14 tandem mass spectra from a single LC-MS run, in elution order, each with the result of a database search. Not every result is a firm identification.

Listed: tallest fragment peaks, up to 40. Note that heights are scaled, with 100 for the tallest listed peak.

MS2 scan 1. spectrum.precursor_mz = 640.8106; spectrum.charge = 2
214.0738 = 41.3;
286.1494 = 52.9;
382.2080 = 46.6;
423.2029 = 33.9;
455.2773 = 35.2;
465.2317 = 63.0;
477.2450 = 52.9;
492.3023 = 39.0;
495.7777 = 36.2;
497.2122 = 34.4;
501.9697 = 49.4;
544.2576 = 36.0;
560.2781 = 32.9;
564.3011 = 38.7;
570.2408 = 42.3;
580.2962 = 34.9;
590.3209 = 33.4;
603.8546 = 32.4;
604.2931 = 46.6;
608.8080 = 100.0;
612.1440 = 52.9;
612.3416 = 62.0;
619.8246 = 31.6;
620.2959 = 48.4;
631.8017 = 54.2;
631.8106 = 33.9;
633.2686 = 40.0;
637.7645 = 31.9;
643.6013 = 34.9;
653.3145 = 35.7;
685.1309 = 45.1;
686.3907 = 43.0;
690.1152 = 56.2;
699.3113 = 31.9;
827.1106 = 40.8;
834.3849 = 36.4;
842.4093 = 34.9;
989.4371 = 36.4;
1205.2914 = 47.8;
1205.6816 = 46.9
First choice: YKM(ox)MFVKSSGS (fairly confident) or YKMM(ox)FVKSSGS (doubtful)
These differ only in where the modification sits.
Backbone bonds with an ion: 5 of 10; Observed mass: 1279.607 Da
Assignments for the first candidate:
- y5, 465.2317
- y6, 564.3011
- b4, 570.2408
- parent-CH4SO(2+), 608.8080
- parent-H2O(2+), 631.8017
- b5-CH4SO, 653.3145
- y8, 842.4093
- y9, 989.4371

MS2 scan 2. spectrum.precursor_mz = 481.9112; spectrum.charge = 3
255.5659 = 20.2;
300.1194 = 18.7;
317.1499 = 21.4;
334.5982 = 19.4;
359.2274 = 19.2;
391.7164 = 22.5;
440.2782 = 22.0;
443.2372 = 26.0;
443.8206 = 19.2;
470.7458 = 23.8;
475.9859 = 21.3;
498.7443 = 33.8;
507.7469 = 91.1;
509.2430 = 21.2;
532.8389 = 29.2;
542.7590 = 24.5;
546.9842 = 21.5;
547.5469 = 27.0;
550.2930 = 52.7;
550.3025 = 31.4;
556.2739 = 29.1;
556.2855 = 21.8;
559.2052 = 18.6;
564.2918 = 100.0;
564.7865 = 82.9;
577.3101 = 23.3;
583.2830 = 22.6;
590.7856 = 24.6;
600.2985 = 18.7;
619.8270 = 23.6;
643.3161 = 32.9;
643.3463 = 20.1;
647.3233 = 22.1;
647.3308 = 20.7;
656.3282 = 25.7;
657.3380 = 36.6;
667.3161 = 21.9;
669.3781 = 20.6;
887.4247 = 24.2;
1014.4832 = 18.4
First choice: RNEKDLEEIPSN (fairly confident)
Backbone bonds with an ion: 4 of 11; Organism: Mus musculus; Observed mass: 1442.712 Da
Assignments:
- y3-NH3, 300.1194
- y3, 317.1499
- b8-H2O(2+), 498.7443
- b8(2+), 507.7469
- b9(2+), 564.2918
- b5, 643.3161
- b11-H2O(2+), 647.3233
- b11(2+), 656.3282
- b8, 1014.4832

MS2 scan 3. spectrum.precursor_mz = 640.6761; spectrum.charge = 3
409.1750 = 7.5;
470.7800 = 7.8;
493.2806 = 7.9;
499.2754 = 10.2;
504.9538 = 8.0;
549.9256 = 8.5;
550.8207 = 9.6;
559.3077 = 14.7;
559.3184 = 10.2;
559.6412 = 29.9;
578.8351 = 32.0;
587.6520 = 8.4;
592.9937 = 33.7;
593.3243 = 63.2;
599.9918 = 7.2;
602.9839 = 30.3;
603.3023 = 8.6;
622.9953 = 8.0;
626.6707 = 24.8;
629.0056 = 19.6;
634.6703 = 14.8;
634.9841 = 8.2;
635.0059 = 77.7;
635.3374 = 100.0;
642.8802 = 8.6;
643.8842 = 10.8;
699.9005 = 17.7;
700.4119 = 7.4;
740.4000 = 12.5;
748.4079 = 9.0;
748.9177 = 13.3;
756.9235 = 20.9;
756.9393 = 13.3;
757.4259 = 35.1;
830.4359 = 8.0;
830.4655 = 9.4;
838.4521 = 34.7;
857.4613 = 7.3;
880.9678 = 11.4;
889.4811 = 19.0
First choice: (ac)-TTYNNKGPKPERGRFL (fairly confident)
Backbone bonds with an ion: 5 of 15; Organism: Mus musculus; Observed mass: 1919.006 Da
Assignments:
- y8-NH3(2+), 493.2806
- internal ERGR, 499.2754
- y13(3+), 504.9538
- y14(3+), 559.3077
- y10(2+), 578.8351
- parent-H2O(3+), 634.6703
- parent-NH3(3+), 635.0059
- parent-NH3(3+)+i, 635.3374
- y11(2+), 642.8802
- y12(2+), 699.9005
- y13-NH3(2+), 748.4079
- y13(2+), 756.9235
- y13(2+)+i, 757.4259
- y14(2+), 838.4521
- y7-NH3, 857.4613

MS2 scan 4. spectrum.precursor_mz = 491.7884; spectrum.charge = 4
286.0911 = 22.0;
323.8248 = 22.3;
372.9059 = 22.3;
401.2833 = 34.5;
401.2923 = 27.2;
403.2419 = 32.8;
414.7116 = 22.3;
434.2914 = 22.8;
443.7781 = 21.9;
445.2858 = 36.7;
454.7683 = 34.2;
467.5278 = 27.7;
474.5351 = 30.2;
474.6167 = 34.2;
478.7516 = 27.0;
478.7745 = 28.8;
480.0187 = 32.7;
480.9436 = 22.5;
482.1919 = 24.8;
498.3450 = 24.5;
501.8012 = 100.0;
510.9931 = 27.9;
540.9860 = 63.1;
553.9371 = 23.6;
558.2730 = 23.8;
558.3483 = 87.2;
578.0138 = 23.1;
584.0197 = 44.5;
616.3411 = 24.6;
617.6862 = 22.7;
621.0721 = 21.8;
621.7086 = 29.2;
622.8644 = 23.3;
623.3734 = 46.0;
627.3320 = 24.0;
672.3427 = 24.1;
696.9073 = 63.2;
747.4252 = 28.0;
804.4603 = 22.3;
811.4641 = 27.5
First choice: SQKKTFEINPRHPLIR (fairly confident)
Backbone bonds with an ion: 6 of 15; Organism: Mus musculus; Observed mass: 1963.124 Da
Assignments:
- y3, 401.2833
- y4, 498.3450
- y8(2+), 501.8012
- y13(3+), 540.9860
- y9(2+), 558.3483
- y10(2+), 622.8644

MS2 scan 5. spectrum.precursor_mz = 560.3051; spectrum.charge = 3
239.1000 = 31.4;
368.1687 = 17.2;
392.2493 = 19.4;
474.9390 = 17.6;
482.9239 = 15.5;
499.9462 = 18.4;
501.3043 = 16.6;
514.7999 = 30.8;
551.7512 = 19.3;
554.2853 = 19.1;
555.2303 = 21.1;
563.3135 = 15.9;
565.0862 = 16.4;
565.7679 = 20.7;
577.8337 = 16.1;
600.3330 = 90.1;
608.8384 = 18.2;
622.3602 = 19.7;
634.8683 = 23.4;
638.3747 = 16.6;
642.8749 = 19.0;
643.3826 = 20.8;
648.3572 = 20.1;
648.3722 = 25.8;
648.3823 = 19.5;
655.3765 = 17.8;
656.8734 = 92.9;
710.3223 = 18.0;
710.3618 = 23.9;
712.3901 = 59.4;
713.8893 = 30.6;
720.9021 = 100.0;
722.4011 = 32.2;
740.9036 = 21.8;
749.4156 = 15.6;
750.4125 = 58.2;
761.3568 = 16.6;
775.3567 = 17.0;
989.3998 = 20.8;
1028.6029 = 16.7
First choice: KQGPVQKVYNGLQGY (fairly confident)
Backbone bonds with an ion: 6 of 14; Organism: Mus musculus; Observed mass: 1677.893 Da
Assignments:
- y2, 239.1000
- b9(2+), 514.7999
- b10-NH3(2+), 563.3135
- b11(2+), 600.3330
- b6, 638.3747
- b12-NH3(2+), 648.3572
- b12(2+), 656.8734
- b13-NH3(2+), 712.3901
- b13(2+), 720.9021
- b14-NH3(2+), 740.9036
- b14(2+), 749.4156
- b9, 1028.6029

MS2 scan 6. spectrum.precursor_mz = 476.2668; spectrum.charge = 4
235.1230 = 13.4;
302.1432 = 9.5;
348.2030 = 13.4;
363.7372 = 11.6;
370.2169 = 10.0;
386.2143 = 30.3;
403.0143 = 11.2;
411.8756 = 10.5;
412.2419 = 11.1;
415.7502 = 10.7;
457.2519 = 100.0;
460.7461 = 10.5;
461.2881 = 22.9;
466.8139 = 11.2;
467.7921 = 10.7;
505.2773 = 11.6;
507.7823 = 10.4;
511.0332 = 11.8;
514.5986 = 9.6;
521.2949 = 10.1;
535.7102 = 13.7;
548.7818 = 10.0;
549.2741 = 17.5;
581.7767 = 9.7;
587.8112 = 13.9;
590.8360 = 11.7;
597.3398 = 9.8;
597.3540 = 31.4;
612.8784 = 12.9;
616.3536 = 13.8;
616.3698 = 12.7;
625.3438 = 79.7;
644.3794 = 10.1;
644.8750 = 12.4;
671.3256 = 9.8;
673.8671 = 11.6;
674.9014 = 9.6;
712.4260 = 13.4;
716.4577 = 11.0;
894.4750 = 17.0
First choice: TRQAPAPTAHAALPHLLH (fairly confident)
Backbone bonds with an ion: 6 of 17; Organism: Mus musculus; Observed mass: 1901.038 Da
Assignments:
- internal LPH, 348.2030
- b3, 386.2143
- b4, 457.2519
- internal LPHL, 461.2881
- internal PTAHAA, 549.2741
- y11(2+), 590.8360
- y5, 616.3536
- b6, 625.3438
- b9, 894.4750

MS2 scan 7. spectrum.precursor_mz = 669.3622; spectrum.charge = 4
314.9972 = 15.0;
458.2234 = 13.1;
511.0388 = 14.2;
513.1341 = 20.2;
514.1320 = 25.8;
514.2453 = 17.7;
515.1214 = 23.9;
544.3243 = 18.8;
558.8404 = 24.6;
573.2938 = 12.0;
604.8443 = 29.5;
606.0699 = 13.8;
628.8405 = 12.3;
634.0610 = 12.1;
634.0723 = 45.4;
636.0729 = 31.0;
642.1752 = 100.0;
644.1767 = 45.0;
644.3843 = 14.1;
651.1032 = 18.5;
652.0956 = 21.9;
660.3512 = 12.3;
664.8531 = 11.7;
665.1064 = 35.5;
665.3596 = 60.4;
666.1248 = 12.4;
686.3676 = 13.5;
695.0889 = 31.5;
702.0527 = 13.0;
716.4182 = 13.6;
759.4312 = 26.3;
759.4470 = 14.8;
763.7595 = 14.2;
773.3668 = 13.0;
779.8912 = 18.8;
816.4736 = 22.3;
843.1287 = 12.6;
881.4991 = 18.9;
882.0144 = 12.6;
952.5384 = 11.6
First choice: (ac)-SEKSVEAAAELSAKDLKEKKDKVE (fairly confident)
Backbone bonds with an ion: 9 of 23; Organism: Mus musculus; Observed mass: 2673.420 Da
Assignments:
- b9(2+), 458.2234
- b10-NH3(2+), 514.2453
- y14(3+), 544.3243
- y9(2+), 558.8404
- b5, 573.2938
- y22(4+), 604.8443
- parent-H2O(4+), 664.8531
- parent-NH3(4+), 665.1064
- parent-NH3(4+)+i, 665.3596
- b19(3+), 686.3676
- y13(2+), 759.4312
- b7, 773.3668
- b15(2+), 779.8912
- b23(3+), 843.1287

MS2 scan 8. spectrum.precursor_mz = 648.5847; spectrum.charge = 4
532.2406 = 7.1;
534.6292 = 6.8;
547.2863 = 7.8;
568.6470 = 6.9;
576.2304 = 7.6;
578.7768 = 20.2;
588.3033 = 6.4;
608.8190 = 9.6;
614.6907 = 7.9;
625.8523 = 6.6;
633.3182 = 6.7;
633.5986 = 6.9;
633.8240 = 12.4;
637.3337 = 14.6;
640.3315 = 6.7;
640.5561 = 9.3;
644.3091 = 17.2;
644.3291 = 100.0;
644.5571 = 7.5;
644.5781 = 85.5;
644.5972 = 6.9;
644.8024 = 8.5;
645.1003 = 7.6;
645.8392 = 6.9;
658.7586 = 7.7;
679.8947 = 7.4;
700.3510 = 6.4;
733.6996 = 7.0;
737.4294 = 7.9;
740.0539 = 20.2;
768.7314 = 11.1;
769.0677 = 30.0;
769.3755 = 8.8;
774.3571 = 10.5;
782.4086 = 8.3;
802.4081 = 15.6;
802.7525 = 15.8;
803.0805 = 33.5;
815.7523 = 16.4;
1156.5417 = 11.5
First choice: WTSPQVIKETHKPLGDWRYSY (tentative)
Observed mass: 2590.310 Da
Assignments:
- y9(2+), 578.7768
- parent-NH3(4+), 644.3291
- parent-NH3(4+)+i, 644.5781
- y19(3+), 768.7314
- y19(3+)+i, 769.0677
- y5, 774.3571
- y20(3+), 802.4081
- y9, 1156.5417

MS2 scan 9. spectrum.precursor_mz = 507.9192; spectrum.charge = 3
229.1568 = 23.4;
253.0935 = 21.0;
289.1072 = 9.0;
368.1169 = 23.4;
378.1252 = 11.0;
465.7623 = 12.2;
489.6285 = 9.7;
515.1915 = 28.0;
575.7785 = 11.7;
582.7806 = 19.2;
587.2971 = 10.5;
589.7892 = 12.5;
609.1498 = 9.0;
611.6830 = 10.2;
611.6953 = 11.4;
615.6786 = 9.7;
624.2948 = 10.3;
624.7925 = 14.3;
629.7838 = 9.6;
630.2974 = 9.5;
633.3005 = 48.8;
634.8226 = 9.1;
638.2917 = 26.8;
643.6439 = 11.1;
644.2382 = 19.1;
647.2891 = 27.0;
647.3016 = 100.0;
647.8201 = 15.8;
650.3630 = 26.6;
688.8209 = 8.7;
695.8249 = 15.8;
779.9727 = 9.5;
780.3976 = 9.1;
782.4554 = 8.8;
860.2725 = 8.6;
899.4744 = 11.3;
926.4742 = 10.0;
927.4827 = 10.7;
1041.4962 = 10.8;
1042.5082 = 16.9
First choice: DHDFEPLRPGEPI (confident)
Backbone bonds with an ion: 7 of 12; Organism: Mus musculus; Observed mass: 1520.736 Da
Assignments:
- y2, 229.1568
- b2, 253.0935
- b3, 368.1169
- b4, 515.1915
- b10(2+), 582.7806
- b11-H2O(2+), 638.2917
- b5, 644.2382
- b11(2+), 647.3016
- y6-H2O, 650.3630
- b12(2+), 695.8249

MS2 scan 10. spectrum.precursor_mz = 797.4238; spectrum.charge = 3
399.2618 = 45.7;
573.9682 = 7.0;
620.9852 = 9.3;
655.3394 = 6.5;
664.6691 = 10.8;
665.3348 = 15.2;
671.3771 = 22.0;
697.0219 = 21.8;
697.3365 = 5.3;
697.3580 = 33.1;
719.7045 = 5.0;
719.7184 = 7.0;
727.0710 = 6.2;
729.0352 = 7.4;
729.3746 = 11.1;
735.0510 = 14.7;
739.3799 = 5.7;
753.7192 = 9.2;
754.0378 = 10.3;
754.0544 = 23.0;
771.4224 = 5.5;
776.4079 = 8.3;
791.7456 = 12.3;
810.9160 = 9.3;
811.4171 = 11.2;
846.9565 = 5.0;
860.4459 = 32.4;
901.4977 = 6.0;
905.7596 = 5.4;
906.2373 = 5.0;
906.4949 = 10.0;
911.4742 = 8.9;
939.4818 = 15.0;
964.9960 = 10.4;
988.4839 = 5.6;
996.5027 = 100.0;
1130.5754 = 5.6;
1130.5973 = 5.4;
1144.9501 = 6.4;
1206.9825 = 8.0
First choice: NFRSISKAM(ox)VENGGLVTGNPLGI (tentative)
Observed mass: 2389.250 Da
Assignments:
- y4, 399.2618
- y7, 671.3771
- b12(2+), 697.3580
- parent-NH3(3+), 791.7456
- b15(2+), 810.9160
- b15(2+)+i, 811.4171
- b16(2+), 860.4459
- b18(2+), 939.4818
- b19(2+), 996.5027

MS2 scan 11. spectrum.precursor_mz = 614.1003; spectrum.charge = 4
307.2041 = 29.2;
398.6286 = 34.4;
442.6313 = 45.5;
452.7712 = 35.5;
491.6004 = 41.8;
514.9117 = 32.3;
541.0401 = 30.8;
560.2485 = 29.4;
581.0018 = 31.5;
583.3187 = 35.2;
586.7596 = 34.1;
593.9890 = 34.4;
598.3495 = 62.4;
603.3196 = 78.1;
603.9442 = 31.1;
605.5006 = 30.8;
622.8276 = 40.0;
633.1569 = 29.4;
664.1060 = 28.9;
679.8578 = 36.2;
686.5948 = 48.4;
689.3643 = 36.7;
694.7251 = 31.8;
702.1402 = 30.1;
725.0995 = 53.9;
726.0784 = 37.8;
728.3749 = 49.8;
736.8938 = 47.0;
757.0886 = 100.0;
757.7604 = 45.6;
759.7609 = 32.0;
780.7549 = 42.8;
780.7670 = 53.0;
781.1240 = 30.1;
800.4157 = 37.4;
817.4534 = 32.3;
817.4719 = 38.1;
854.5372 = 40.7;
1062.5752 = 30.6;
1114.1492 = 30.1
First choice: IAGNM(ox)GLAMKLQNLQLQPGKAKL (tentative) or IAGNMGLAM(ox)KLQNLQLQPGKAKL (doubtful)
These differ only in where the modification sits.
Organism: Mus musculus; Observed mass: 2452.372 Da
Assignments for the first candidate:
- y6(2+), 307.2041
- b6, 560.2485
- b12(2+), 622.8276
- y21(3+), 757.0886
- y22(3+), 780.7670
- b15(2+), 800.4157
- y8, 854.5372

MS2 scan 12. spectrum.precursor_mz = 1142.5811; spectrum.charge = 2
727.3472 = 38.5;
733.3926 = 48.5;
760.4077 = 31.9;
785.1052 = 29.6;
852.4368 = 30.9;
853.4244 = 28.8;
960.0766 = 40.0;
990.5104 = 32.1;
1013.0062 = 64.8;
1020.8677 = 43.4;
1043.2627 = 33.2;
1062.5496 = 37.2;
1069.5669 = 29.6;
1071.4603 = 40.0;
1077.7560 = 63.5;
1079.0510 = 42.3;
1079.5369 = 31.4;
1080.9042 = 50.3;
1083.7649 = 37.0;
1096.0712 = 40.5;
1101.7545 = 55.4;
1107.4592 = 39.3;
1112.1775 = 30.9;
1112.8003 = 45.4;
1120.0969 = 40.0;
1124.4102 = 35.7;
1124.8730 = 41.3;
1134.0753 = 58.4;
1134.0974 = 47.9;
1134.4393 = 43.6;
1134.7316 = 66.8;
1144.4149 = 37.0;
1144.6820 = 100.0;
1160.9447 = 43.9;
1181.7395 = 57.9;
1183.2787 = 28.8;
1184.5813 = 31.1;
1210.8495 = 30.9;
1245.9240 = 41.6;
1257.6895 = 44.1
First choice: AQEKLYKEYLQMLQNGSLQ (tentative)
Observed mass: 2283.148 Da
Assignments:
- b6, 733.3926
- b8, 990.5104
- b17(2+), 1013.0062
- b18(2+), 1069.5669
- parent-NH3(2+), 1134.0753

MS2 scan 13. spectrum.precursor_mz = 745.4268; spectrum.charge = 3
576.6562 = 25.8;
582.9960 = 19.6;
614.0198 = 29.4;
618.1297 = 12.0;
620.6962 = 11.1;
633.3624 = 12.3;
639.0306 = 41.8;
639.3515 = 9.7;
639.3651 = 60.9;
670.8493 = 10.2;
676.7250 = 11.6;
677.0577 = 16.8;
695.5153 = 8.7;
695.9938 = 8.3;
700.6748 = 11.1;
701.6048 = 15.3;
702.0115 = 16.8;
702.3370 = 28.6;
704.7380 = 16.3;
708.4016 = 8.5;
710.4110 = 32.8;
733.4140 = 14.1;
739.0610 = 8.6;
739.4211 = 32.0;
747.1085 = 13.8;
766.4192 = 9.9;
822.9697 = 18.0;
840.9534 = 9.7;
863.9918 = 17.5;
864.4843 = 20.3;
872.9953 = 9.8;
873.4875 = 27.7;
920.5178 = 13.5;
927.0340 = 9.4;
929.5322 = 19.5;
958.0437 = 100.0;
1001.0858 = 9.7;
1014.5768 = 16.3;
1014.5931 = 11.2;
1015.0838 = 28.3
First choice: VHSKPAREQLGVLDITIGLTS (fairly confident)
Backbone bonds with an ion: 5 of 20; Organism: Mus musculus; Observed mass: 2233.259 Da
Assignments:
- b13(2+), 708.4016
- parent-H2O(3+), 739.4211
- b16-H2O(2+), 863.9918
- b16-NH3(2+), 864.4843
- b16(2+), 872.9953
- b17-H2O(2+), 920.5178
- b17(2+), 929.5322
- b18(2+), 958.0437
- b19(2+), 1014.5768
- b19(2+)+i, 1015.0838

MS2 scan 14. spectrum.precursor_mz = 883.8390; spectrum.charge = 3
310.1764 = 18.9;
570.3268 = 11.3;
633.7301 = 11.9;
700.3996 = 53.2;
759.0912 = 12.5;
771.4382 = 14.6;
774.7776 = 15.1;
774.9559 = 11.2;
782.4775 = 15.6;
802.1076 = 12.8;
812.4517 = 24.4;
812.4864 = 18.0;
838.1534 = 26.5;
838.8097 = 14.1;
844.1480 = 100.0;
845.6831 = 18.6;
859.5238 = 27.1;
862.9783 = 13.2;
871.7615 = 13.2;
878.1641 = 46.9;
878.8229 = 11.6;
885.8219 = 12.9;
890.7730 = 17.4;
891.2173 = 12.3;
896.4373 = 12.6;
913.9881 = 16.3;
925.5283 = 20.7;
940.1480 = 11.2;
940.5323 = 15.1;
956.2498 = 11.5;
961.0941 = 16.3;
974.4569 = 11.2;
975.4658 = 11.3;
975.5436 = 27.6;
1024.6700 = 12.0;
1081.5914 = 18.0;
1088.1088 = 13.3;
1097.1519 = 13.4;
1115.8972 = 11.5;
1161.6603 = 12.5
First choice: (ac)-ATLKDQLIVNLLKEEQAPQNKIT (fairly confident)
Backbone bonds with an ion: 6 of 22; Organism: Mus musculus; Observed mass: 2648.495 Da
Assignments:
- b3-H2O, 310.1764
- y6, 700.3996
- y7, 771.4382
- y20(3+), 774.7776
- b7, 812.4517
- y15(2+), 862.9783
- parent-NH3(3+), 878.1641
- b8, 925.5283
- b17(2+), 975.5436
- b19(2+), 1088.1088
- y20(2+), 1161.6603

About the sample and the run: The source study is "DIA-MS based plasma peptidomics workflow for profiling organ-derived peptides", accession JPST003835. Material from Mus musculus was analysed. Sample conditions: material: liver; extract: endogenous peptide extract. The experiment did not involve protease digestion of the sample. Recorded on timsTOF HT.